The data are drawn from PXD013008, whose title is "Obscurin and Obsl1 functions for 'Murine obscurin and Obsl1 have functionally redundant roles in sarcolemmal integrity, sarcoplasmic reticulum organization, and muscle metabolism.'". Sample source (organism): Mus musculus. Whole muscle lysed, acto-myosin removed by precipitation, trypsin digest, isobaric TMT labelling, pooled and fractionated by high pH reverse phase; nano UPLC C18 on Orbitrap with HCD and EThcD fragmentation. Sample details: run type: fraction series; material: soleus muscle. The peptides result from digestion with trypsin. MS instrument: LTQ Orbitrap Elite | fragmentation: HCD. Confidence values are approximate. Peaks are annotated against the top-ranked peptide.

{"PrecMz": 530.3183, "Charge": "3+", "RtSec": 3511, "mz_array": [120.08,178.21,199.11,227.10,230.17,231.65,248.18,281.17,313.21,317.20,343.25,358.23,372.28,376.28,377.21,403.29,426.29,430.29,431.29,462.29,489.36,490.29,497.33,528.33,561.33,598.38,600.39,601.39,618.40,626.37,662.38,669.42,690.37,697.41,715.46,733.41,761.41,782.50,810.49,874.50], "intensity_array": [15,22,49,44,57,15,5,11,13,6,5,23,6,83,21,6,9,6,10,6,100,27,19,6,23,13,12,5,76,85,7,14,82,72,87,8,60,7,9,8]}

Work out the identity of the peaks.
199.11: int PE-CO; 227.10: int PE; 230.17: whole tag; 358.23: y4++; 376.28: y1+; 377.21: b1+; 426.29: b2-CH4SO+; 462.29: a2+; 489.36: y2+; 490.29: b2+; 497.33: b3-CH4SO+; 561.33: b3+; 600.39: y3-H2O+; 618.40: y3+; 626.37: b4-CH4SO+; 662.38: a4+; 690.37: b4+; 697.41: b5-CH4SO+; 715.46: y4+; 733.41: a5+; 761.41: b5+; 810.49: b6-CH4SO+

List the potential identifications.
(+229.16)-M(+15.99)IAEAIPELK(+229.16)
Probability: 99%
Close rivals: none found